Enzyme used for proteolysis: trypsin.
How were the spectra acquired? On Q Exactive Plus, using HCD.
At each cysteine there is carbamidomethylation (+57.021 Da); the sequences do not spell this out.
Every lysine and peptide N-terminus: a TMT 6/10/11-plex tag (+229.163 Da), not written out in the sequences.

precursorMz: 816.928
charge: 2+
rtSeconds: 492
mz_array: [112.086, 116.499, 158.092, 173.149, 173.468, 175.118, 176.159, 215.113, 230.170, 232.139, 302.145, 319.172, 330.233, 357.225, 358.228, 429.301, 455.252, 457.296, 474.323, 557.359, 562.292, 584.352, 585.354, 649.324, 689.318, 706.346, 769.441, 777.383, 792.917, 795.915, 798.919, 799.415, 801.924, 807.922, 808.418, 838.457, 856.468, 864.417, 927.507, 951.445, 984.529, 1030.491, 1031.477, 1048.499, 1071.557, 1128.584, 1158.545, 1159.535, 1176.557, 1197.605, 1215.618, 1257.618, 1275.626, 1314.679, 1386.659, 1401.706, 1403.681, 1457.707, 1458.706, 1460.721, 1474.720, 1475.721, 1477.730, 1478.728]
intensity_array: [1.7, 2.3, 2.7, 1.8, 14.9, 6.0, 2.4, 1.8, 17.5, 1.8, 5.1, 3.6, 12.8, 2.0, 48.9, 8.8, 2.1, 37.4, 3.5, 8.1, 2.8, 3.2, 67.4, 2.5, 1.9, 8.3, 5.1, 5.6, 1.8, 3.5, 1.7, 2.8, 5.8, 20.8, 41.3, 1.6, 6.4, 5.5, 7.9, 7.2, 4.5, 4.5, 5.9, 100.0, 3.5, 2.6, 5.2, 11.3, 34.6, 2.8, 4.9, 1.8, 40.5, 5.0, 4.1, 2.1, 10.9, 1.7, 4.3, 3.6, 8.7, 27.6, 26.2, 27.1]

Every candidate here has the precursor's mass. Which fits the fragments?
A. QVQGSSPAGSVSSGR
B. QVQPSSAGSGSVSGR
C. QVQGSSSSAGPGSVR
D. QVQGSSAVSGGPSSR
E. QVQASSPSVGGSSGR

The answer is B, QVQPSSAGSGSVSGR.

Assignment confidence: secure, 99%
Peak identities:
175.12 y1
232.14 y2
319.17 y3
562.29 y6
649.32 y7
706.35 y8
777.38 y9
864.42 y10
951.45 y11
1048.50 y12
1176.56 y13
1275.63 y14
358.23 b1
457.30 b2
585.35 b3
769.44 b5
856.47 b6
927.51 b7
984.53 b8
1071.56 b9
1128.58 b10
1215.62 b11
1314.68 b12
1401.71 b13
158.09 y1-NH3
215.11 y2-NH3
302.15 y3-NH3
689.32 y8-NH3
1030.49 y12-H2O
1031.48 y12-NH3
1158.55 y13-H2O
1159.54 y13-NH3
1257.62 y14-H2O
838.46 b6-H2O
1197.61 b11-H2O
330.23 a1
429.30 a2
557.36 a3
807.92 prec-H2O++
808.42 prec-NH3++
112.09 immonium R-NH3
230.17 whole tag